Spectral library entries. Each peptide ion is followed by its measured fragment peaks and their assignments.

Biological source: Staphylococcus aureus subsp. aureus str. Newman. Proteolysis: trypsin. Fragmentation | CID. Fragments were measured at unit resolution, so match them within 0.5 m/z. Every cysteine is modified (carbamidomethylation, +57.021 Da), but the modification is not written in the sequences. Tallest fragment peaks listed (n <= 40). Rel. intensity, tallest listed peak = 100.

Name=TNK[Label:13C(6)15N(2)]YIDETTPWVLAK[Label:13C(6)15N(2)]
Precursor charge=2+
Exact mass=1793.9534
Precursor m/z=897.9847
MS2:
339.4 = 10.2% "y(3)+";
384.2 = 33.7%;
402.3 = 84.1%;
428.3 = 29.5%;
469.3 = 14.2%;
497.3 = 27.3% "b(4)-H2O+";
498.4 = 13.3%;
515.4 = 65.6% "b(4)+";
628.4 = 33.0% "b(5)+";
630.5 = 15.5%;
721.6 = 48.0% "y(6)+";
722.5 = 15.9%;
725.9 = 12.7%;
726.7 = 13.0%;
743.4 = 49.3% "b(6)+";
790.7 = 97.1% "y(13)++";
799.7 = 14.1%;
812.6 = 12.6%;
822.6 = 35.2% "y(7)+";
823.6 = 11.9% "y(7)+ iso1";
862.6 = 11.2%;
867.2 = 11.5%;
871.9 = 10.0%;
872.6 = 18.7% "b(7)+";
880.4 = 81.4%;
881.4 = 42.8%;
889.2 = 16.0% "precursor-H2O++";
923.7 = 34.1% "y(8)+";
924.7 = 15.4% "y(8)+ iso1";
973.6 = 10.4% "b(8)+";
1052.7 = 72.7% "y(9)+";
1053.8 = 23.2% "y(9)+ iso1";
1057.7 = 10.2%;
1074.7 = 10.7% "b(9)+";
1167.7 = 100.0% "y(10)+";
1168.7 = 43.5% "y(10)+ iso1";
1280.7 = 62.9% "y(11)+";
1281.9 = 42.3% "y(11)+ iso1";
1443.9 = 51.3% "y(12)+";
1444.9 = 31.5% "y(12)+ iso1"
END
Chance of being right: 99%

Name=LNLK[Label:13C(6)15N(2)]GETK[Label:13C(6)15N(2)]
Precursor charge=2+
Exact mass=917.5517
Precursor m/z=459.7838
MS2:
211.2 = 7.2% "b(2)-NH3+";
216.1 = 26.3%;
228.1 = 16.4% "b(2)+";
238.1 = 7.0% "y(2)-H2O+";
256.2 = 28.1% "y(2)+";
327.2 = 13.2%;
331.2 = 31.9%;
351.9 = 13.3%;
358.3 = 6.9%;
394.7 = 9.7%;
399.3 = 7.1%;
403.2 = 28.6%;
409.9 = 9.1%;
413.3 = 9.0%;
414.3 = 8.1%;
415.4 = 9.8%;
420.5 = 7.2%;
422.5 = 9.6%;
423.4 = 18.1%;
424.3 = 13.4%;
427.6 = 10.2%;
429.3 = 9.4%;
430.0 = 10.6%;
431.2 = 7.1%;
435.5 = 10.4%;
436.4 = 7.6%;
437.5 = 10.4%;
441.3 = 69.7%;
442.3 = 60.0% "y(4)+";
443.4 = 10.4% "y(4)+ iso1";
447.3 = 8.4%;
448.1 = 9.9%;
450.5 = 100.0% "precursor-H2O++";
451.3 = 19.5%;
578.4 = 16.1% "y(5)+";
663.4 = 54.6% "b(6)+";
670.4 = 12.8%;
671.3 = 13.7%;
691.5 = 30.7% "y(6)+";
715.5 = 9.5%
END
Chance of being right: 99%